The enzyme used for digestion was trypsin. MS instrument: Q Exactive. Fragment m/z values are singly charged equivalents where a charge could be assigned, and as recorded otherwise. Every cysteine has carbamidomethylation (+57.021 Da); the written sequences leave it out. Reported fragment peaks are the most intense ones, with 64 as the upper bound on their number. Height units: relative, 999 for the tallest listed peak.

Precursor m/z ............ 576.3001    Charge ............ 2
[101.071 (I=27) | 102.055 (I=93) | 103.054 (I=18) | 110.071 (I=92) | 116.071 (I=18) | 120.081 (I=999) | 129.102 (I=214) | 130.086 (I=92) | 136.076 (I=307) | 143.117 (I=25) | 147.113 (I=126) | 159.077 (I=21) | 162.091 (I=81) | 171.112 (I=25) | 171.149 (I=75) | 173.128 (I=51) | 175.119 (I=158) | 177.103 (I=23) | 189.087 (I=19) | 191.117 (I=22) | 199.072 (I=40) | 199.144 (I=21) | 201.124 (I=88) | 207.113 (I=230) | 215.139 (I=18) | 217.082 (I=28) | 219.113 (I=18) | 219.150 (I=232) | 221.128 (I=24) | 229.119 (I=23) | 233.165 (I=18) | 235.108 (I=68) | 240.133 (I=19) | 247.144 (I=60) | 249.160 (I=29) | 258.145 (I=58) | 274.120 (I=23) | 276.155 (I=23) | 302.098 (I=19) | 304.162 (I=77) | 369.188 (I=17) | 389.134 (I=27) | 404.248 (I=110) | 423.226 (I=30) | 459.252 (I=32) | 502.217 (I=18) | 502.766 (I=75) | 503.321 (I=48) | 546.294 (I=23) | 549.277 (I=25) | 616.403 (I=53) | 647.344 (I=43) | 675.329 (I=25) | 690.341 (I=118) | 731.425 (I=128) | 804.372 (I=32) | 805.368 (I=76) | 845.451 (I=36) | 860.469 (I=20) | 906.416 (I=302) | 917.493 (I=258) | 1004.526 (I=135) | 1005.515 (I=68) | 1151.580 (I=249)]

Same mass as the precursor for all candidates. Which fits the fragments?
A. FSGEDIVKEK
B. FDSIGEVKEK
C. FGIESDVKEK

Option A, FSGEDIVKEK.

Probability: 99%
Peaks accounted for: 147.11 = y1, 276.16 = y2, 404.25 = y3, 503.32 = y4, 616.40 = y5, 731.43 = y6, 860.47 = y7, 917.49 = y8, 459.25 = y8^2, 1004.53 = y9, 502.77 = y9^2, 235.11 = b2, 129.10 = y1-H2O, 130.09 = y1-NH3, 258.15 = y2-H2O, 274.12 = b3-H2O, 207.11 = a2, 201.12 = int DI-CO, 229.12 = int DI, 302.10 = int GED, 102.06 = imm(E), 120.08 = imm(F)